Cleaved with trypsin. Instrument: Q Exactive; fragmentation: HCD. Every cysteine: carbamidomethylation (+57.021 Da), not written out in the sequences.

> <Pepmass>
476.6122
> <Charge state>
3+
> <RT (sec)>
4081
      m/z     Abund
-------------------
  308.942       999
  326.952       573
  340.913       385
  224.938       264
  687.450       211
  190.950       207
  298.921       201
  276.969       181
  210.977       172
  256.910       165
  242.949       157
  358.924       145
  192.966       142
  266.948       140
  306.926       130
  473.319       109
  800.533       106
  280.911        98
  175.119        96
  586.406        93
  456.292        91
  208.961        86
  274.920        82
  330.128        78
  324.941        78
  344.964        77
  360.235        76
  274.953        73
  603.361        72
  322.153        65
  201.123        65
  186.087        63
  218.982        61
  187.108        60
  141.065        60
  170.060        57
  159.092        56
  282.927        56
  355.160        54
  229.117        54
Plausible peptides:
#1 ANDVDLLSILAKR (0.90)
Molecular formula: C62H110N18O20 | Intensity explained: 8% | Measured neutral mass: 1426.815 Da
Matched peaks:
175.12: y1
186.09: b2
687.45: y6
800.53: y7